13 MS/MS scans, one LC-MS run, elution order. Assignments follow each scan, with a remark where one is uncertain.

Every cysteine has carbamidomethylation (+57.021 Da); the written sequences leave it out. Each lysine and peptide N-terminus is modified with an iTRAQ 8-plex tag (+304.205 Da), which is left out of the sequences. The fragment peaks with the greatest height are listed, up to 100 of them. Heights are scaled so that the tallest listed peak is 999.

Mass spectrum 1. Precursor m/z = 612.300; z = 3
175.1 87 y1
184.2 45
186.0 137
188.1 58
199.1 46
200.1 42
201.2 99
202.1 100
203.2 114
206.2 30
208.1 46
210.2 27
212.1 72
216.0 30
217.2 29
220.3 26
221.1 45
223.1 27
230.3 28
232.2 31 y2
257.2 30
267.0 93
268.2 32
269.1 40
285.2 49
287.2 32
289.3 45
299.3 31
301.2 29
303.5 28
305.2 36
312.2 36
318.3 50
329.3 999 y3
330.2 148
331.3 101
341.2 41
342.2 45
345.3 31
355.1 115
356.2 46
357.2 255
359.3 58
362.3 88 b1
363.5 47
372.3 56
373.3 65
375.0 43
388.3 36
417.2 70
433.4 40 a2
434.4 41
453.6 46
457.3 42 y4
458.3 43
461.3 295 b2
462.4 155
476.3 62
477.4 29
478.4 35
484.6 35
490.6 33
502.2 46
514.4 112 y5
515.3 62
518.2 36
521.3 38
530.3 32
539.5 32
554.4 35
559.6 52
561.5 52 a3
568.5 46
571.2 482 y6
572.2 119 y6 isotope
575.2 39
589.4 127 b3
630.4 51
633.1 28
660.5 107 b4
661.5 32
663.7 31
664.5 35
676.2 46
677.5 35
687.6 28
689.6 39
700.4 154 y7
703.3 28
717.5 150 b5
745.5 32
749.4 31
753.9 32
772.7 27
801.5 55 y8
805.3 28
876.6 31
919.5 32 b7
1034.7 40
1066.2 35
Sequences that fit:
#1 GVQAGN[Deamidated]SDTEGGQPGR | near certain, 98%

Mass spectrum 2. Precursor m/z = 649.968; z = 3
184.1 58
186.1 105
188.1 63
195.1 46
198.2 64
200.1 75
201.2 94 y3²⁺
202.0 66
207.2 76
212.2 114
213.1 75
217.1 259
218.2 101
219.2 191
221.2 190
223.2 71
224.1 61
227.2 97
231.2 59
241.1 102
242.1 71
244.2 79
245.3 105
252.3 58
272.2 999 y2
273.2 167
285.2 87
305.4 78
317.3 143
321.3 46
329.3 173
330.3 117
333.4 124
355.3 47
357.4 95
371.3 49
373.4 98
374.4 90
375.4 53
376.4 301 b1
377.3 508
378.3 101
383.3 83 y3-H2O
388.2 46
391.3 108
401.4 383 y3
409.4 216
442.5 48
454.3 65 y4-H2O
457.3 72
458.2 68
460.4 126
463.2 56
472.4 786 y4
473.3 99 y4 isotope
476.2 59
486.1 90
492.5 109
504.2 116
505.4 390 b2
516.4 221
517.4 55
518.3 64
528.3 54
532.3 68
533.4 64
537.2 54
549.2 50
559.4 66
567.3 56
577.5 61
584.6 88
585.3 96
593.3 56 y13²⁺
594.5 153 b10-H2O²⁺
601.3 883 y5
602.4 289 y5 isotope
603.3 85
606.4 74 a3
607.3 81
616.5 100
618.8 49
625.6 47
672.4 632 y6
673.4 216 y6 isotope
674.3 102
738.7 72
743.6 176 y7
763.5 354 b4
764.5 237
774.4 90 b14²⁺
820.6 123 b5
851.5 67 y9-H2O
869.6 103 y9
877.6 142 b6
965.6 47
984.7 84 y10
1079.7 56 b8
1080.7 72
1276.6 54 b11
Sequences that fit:
#1 AEEEGGSDGS[Dehydrated]AAEAEPR | toss-up, 60%
#2 AEEEGGSD[Dehydrated]GSAAEAEPR | long shot, 15%
#3 AEEEGGS[Dehydrated]DGSAAEAEPR | long shot, 10%
Same sequence; the site is what is uncertain.

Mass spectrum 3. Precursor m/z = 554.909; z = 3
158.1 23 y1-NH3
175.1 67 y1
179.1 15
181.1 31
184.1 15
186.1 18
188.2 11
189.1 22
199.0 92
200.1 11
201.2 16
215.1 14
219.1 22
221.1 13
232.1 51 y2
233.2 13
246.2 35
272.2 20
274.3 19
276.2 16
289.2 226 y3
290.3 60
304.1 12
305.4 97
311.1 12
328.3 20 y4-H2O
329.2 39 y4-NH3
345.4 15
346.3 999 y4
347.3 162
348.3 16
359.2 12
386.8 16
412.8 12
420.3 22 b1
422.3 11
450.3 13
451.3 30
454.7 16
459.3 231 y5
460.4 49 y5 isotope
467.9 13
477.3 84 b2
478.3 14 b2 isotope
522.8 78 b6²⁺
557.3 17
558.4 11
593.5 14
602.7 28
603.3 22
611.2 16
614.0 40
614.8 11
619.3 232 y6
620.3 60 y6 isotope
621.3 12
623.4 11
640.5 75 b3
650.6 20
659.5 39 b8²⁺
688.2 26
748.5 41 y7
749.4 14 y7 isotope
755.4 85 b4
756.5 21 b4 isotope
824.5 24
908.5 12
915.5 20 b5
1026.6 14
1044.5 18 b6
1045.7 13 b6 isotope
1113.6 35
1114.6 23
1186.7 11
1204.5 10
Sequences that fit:
#1 N[Deamidated]GYDCECLGGGR | near certain, 99%

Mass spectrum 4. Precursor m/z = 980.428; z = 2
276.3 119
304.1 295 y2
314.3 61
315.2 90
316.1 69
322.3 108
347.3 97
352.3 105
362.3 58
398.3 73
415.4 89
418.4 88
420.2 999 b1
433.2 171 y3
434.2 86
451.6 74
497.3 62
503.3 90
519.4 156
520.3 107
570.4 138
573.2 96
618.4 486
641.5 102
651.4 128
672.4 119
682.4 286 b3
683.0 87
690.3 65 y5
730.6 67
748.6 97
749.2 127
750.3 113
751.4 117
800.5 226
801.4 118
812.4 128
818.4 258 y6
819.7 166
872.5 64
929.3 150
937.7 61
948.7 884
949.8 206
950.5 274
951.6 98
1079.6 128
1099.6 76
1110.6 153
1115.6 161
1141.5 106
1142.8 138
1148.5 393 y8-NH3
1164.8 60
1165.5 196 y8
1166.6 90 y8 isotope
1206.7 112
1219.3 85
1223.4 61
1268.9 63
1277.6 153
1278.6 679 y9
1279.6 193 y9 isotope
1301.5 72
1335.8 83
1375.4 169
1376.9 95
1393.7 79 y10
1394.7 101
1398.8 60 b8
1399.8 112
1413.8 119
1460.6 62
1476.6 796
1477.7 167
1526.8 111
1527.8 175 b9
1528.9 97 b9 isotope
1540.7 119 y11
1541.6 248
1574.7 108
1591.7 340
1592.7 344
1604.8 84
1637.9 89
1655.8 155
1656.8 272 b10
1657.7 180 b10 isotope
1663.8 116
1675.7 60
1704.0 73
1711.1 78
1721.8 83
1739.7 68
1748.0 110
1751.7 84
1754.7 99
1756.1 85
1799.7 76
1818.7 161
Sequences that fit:
#1 DM[Oxidation]DLW[Dioxidation]EQQEEER | very likely, 90%

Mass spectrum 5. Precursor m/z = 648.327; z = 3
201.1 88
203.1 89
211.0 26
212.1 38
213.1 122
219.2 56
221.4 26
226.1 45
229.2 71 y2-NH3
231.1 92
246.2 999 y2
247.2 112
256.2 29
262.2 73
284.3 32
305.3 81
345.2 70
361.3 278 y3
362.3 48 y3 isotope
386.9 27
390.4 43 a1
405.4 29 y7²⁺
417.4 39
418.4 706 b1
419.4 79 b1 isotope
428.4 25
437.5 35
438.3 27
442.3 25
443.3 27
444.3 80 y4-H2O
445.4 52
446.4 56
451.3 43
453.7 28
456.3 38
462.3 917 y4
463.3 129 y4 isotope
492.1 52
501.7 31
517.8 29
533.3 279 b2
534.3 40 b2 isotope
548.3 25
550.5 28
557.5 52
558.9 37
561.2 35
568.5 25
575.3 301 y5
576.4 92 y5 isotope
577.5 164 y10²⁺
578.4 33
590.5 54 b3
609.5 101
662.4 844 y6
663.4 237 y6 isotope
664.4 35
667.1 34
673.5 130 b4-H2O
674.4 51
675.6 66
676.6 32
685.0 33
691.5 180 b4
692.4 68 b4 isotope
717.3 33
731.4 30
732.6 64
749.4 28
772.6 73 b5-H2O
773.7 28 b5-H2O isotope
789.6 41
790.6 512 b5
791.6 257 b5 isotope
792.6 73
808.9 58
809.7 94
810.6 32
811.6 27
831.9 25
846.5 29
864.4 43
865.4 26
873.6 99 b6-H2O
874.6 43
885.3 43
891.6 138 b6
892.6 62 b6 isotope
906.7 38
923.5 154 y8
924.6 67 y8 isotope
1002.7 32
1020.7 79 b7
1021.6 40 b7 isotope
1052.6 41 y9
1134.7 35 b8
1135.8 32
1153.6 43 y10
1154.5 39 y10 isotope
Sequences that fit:
#1 IN[Deamidated]GTVTENM[Oxidation]SLTDAR | very likely, 95%

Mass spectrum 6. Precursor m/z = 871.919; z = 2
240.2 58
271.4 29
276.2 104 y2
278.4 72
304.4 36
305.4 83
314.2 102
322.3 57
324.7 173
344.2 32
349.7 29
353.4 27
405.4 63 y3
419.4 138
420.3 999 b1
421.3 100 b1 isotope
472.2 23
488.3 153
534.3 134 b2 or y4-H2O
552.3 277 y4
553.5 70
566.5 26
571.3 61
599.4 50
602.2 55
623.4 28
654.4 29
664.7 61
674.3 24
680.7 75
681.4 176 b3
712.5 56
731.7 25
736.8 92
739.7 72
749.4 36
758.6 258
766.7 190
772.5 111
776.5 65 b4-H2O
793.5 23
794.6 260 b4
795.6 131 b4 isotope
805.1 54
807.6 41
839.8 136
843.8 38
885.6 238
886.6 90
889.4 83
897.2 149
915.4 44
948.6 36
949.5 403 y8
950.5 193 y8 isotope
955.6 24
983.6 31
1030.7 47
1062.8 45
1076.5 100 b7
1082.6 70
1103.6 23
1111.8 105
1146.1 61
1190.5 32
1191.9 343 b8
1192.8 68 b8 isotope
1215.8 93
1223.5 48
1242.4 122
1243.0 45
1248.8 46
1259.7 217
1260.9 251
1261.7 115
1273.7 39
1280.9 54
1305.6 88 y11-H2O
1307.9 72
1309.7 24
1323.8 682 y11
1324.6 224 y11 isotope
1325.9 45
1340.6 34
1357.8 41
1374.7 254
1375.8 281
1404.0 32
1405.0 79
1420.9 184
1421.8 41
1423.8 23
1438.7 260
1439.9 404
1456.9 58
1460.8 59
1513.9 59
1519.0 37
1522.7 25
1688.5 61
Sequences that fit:
#1 N[Deamidated]NFLPNADM[Oxidation]ETR | likely, 65%
#2 NN[Deamidated]FLPNADM[Oxidation]ETR | long shot, 35%
Same sequence; the site is what is uncertain.

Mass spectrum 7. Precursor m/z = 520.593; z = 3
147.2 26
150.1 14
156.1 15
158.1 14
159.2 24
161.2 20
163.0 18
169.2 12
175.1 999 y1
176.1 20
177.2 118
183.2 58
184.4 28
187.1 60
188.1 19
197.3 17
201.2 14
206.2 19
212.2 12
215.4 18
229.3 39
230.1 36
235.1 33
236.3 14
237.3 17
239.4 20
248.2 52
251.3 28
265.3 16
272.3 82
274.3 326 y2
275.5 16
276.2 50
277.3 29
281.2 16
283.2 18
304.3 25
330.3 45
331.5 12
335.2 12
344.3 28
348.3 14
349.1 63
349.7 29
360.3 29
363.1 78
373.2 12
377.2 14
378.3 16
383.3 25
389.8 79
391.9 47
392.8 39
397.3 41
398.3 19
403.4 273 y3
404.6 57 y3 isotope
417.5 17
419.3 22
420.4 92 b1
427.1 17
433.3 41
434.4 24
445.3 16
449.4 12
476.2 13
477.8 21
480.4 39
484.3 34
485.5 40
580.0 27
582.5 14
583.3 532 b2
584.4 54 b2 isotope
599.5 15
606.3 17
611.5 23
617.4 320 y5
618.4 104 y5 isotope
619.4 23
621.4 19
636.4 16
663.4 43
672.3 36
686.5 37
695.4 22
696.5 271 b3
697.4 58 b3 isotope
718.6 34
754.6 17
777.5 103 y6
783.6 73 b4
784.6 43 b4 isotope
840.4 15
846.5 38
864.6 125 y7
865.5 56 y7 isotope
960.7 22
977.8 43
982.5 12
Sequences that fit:
#1 N[Deamidated]YLSCDVEVR | near certain, 98%

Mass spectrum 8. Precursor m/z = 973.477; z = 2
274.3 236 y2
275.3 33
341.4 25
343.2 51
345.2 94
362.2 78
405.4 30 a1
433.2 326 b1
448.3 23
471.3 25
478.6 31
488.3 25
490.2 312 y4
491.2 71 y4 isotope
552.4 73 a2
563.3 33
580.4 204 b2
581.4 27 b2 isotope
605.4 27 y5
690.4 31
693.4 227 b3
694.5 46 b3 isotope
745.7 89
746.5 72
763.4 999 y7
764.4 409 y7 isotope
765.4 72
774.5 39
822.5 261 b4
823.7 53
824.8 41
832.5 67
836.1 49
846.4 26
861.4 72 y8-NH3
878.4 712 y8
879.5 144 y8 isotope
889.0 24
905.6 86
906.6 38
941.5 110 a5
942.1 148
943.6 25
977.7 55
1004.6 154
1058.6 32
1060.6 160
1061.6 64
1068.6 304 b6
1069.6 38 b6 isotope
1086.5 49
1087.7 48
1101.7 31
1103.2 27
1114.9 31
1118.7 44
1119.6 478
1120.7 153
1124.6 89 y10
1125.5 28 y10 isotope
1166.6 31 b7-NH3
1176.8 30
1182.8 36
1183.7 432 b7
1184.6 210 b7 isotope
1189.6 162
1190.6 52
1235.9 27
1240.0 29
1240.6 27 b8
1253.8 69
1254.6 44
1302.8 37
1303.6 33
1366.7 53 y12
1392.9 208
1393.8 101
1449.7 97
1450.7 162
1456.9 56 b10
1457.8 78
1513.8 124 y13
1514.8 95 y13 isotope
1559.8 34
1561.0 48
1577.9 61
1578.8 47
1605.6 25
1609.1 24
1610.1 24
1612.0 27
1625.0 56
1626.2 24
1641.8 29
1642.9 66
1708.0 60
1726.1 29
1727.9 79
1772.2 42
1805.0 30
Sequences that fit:
#1 QFIEM[Oxidation]VN[Deamidated]GTDSEVR | near certain, 99%

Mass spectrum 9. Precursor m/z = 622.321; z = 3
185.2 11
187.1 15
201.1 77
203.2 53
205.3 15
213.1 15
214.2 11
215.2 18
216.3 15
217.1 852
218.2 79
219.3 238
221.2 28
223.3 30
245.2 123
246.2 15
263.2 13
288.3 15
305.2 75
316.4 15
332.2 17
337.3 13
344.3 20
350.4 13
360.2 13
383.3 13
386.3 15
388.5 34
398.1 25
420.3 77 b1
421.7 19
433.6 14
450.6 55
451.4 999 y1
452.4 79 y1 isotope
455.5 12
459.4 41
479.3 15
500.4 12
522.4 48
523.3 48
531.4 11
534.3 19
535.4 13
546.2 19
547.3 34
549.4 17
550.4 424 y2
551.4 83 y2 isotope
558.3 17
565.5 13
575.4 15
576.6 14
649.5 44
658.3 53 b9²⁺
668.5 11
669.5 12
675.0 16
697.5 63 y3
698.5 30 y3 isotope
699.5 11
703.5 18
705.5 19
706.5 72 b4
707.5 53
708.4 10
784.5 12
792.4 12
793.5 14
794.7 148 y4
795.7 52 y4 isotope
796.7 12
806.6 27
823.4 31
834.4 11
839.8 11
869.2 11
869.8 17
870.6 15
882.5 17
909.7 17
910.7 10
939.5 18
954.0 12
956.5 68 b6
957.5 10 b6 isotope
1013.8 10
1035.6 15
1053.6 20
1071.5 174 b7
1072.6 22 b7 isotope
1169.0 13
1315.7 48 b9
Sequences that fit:
#1 DNN[Deamidated]GYSDPFVK | very likely, 90%
#2 DN[Deamidated]NGYSDPFVK | long shot, 10%
Same sequence; the site is what is uncertain.

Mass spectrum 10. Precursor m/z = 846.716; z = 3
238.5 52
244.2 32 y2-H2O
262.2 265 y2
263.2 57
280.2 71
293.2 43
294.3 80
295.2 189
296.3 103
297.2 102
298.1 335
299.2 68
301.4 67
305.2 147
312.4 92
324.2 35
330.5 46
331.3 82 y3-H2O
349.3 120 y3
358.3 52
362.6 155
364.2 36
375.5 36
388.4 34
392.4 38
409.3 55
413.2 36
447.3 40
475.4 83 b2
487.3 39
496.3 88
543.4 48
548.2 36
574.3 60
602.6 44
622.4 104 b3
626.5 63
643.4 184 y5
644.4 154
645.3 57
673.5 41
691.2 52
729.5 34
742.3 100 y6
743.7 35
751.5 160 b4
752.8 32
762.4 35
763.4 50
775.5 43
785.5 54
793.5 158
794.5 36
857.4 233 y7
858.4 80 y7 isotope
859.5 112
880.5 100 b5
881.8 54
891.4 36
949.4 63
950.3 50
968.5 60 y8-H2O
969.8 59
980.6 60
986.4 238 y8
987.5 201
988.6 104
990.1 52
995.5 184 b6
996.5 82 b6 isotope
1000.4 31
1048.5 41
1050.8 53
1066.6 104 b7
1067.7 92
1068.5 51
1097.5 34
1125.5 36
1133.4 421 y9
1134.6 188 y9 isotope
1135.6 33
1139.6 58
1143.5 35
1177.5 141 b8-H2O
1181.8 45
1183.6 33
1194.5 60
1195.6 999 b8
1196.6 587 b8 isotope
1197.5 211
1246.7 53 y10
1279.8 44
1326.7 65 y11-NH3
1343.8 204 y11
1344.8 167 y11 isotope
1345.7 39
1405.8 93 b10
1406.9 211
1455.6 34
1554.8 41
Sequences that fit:
#1 GLM[Oxidation]EEDAEPIFEDVM[Dioxidation]MSSR | toss-up, 55%
#2 GLM[Oxidation]EEDAEPIFEDVMM[Dioxidation]SSR | long shot, 35%
Same sequence; the site is what is uncertain.

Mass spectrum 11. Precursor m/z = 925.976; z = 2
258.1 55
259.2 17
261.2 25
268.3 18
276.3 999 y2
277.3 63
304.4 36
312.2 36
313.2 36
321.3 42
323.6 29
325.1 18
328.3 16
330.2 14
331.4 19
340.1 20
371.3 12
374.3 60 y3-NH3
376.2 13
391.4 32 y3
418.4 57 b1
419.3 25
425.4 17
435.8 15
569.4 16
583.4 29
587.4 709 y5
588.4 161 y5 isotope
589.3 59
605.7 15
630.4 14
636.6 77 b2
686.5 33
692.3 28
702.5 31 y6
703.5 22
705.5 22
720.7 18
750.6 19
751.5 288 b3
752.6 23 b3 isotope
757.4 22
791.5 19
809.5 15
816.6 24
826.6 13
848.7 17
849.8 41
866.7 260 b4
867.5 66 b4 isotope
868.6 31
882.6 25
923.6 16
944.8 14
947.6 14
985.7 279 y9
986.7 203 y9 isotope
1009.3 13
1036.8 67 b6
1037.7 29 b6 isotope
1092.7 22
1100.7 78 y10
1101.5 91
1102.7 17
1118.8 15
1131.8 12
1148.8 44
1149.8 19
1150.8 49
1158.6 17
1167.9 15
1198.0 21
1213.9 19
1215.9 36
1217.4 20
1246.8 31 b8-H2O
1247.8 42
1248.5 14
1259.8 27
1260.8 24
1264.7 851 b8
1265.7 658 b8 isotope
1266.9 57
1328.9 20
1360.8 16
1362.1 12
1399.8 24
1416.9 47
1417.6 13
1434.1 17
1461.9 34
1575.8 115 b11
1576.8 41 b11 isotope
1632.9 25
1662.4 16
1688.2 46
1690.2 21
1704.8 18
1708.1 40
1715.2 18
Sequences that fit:
#1 LW[Dioxidation]DDGIIDPVDTR | very likely, 90%

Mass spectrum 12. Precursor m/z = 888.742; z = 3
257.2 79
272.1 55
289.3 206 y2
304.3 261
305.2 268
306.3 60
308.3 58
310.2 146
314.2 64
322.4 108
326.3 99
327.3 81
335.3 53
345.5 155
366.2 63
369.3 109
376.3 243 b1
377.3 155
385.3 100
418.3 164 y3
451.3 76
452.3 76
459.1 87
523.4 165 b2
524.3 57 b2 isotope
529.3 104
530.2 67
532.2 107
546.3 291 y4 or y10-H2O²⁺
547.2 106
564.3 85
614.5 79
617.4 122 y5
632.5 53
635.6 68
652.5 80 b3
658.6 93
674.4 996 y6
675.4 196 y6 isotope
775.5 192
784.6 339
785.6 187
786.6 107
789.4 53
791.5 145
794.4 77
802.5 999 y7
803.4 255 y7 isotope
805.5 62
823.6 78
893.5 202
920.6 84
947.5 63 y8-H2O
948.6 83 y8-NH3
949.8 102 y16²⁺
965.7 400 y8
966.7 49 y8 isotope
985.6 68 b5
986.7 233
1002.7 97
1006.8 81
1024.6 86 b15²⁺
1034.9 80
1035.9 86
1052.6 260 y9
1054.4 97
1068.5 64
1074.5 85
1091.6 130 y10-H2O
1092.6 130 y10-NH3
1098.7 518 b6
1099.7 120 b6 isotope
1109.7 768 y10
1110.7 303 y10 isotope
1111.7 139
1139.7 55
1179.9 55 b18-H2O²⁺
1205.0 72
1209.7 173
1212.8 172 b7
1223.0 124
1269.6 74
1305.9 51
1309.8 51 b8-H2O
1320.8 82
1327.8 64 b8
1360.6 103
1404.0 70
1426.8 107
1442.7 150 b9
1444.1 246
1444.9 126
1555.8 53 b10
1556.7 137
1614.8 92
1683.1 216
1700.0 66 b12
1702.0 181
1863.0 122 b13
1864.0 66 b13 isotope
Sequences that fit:
#1 AFEDW[Dioxidation]LNDDLGSYQGAQENR | very likely, 85%

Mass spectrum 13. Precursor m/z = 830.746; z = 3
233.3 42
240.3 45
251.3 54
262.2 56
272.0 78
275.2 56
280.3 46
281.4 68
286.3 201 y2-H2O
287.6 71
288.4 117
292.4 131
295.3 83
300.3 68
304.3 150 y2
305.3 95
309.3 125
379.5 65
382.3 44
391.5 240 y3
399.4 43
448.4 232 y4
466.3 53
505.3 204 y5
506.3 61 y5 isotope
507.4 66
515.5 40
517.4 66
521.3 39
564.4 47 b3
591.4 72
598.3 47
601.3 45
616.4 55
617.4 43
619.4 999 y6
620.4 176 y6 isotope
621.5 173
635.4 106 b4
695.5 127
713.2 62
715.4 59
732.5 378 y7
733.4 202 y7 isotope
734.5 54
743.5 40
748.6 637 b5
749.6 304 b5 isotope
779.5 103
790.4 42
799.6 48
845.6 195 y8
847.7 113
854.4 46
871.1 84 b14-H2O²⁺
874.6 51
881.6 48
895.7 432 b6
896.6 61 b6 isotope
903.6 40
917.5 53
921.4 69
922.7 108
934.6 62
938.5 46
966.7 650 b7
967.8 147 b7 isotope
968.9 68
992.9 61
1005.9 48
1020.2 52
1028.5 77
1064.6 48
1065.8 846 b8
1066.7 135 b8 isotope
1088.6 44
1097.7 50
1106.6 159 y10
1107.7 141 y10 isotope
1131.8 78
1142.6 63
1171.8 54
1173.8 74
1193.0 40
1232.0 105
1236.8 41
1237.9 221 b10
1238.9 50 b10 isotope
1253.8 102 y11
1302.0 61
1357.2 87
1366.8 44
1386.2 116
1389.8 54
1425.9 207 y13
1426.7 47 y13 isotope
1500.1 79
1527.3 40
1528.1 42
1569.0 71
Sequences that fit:
#1 GDSALFAVN[Deamidated]GFNM[Oxidation]LINGGSER | very likely, 85%

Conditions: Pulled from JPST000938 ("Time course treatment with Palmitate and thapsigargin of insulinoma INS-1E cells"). Derived from Rattus rattus. The sample: material: INS-1E insulinoma cells; strain: INS-1E. Digest: trypsin. The fragmentation method was CID, and the measurements were made on LTQ Orbitrap Velos. Expect fragment mass errors of up to 0.5 m/z.